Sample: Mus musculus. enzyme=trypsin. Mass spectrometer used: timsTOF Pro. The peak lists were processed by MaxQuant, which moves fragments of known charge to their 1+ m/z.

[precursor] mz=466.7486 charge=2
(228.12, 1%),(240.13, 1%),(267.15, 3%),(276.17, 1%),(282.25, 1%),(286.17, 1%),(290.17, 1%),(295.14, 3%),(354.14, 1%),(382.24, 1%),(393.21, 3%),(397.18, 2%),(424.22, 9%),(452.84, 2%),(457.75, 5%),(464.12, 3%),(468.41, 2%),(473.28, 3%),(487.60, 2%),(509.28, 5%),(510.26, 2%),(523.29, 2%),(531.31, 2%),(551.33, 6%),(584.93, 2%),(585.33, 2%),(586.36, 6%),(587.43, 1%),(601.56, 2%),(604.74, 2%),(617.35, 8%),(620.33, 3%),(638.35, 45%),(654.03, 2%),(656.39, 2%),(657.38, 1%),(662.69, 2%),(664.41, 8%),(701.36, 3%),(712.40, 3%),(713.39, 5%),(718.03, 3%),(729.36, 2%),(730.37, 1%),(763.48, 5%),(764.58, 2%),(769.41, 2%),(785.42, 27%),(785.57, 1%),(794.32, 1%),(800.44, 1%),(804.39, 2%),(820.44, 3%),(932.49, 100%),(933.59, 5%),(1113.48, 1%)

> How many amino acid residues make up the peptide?
It contains 7 residues.

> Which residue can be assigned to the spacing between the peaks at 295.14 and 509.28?
The spacing comes out at 214.14. That corresponds to lysine (K) with hydroxyisobutyrylation, residue mass 214.13.

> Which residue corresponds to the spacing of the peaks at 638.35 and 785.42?
The match is phenylalanine (F): gap 147.07, residue mass 147.07.

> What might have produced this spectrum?
FFK(hib)GYGK
P(correct): 0.90

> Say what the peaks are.
932.49 -> p | 638.35 -> y5 | 785.42 -> y6 | 424.22 -> y4 | 457.75 -> p-18^2 | 509.28 -> b3 | 393.21 -> y6^2 | 295.14 -> b2 | 701.36 -> a5 | 267.15 -> a2 | 729.36 -> b5

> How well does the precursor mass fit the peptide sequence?
With a calculated m/z of 466.7475, the error comes to +2.5 ppm.

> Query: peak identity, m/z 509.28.
m/z 509.28 is b3: the first 3 residues (FFK), charge 1+.